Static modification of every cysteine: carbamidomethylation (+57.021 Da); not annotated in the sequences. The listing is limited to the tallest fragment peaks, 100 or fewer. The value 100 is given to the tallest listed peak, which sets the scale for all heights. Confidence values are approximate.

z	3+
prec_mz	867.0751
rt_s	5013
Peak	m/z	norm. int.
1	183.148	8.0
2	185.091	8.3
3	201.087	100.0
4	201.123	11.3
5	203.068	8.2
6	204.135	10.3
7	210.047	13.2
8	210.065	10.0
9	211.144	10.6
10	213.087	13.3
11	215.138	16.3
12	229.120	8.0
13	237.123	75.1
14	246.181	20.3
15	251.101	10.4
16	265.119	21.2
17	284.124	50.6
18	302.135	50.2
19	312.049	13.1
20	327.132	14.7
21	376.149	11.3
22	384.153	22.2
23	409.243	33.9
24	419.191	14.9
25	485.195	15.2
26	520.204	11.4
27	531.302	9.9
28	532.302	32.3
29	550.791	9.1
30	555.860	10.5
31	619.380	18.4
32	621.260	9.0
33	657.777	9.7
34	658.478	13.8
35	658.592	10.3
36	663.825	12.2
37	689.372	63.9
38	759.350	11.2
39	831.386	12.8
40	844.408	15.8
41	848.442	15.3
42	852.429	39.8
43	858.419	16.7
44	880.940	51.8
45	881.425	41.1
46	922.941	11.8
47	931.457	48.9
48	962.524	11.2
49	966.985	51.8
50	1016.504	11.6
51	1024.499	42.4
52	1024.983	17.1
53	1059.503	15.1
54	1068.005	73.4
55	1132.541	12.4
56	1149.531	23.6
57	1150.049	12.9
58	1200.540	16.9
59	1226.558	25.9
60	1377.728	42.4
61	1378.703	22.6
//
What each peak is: {"183.148": "internal-PL-CO", "185.091": "internal-DP-CO", "201.087": "b2", "203.068": "internal-SD", "211.144": "internal-PL", "213.087": "internal-DP", "237.123": "internal-TY-CO", "246.181": "y2", "251.101": "internal-YS", "265.119": "internal-TY", "284.124": "b3-H2O", "302.135": "b3", "327.132": "internal-PND", "376.149": "internal-DPY", "384.153": "internal-GPND", "409.243": "y3", "550.791": "y10-NH3²⁺", "619.380": "y5", "689.372": "y12²⁺", "852.429": "y15²⁺", "880.940": "y16²⁺", "922.941": "y17-NH3²⁺", "931.457": "y17²⁺", "966.985": "y18²⁺", "1024.499": "y19²⁺", "1059.503": "y20-NH3²⁺", "1068.005": "y20²⁺", "1149.531": "y21²⁺", "1377.728": "y12"}
Best hit: AETYSDATGPNDPYRGNNGPLYVK
Confidence: 0.99
Mods: none
Molecular formula: C113H167N31O40
Monoisotopic mass: 2598.1987 Da
Mass error: +1.8 ppm
Explained intensity: 67%
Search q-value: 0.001
Source protein: Glucose-methanol-choline oxidoreductase N-terminal domain-containing protein (chdh-1, Q18429)
Organism: Caenorhabditis elegans
Measured neutral mass: 2598.203 Da

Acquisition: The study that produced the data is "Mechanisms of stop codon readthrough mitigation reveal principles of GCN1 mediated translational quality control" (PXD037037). The study's record names Caenorhabditis elegans and Homo sapiens. Protease for the digest: trypsin. These are HCD spectra acquired on Q Exactive HF.